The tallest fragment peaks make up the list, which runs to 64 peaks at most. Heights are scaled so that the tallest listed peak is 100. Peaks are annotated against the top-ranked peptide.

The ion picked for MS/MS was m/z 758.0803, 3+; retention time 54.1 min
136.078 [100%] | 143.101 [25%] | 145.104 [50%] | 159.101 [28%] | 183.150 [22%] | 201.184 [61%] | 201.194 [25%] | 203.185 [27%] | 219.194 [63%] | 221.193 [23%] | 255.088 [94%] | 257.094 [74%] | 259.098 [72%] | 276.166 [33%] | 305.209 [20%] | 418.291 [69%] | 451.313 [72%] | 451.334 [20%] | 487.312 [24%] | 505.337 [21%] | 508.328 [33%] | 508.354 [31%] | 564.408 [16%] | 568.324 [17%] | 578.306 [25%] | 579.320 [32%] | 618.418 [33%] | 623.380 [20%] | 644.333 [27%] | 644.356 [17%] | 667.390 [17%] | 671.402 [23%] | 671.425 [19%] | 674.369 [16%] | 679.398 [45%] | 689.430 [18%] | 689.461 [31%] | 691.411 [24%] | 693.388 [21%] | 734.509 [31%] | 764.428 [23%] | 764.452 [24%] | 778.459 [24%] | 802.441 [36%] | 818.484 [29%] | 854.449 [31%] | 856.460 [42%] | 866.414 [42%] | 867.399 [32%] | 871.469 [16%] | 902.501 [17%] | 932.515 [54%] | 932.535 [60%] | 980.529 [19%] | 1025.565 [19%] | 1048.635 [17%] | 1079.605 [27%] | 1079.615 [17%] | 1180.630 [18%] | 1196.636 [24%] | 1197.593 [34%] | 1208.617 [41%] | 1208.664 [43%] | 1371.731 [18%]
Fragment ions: 451.313 -> y1, 671.402 -> y3, 802.441 -> y4, 418.291 -> b1, 505.337 -> b2, 618.418 -> b3, 689.461 -> b4, 818.484 -> b5, 932.535 -> b6, 1079.605 -> b7, 1208.664 -> b8, 1371.731 -> b9, 487.312 -> b2-H2O, 136.078 -> imm. Y
Potential peptides: {"(+304.21)-LSLAENFEYVMYGK(+304.21)": 0.99}
Chemical formula: C91[13C]14H162N22[15N]2O29S
Precursor mass error: +5.3 ppm
Explained intensity: 28%
Cleavages seen: 12 of 13
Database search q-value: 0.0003
Neutral mass: 2271.219 Da
Stretches of unproven order: Y12-G13

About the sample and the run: Sampled organism(s): Arachis hypogaea. Sample conditions: run type: fraction series; material: shell; extract: high-pH reversed-phase peptide fraction; itraq channels: mixed treatment conditions. Digestion was done with trypsin. The spectra were recorded on TripleTOF 5600.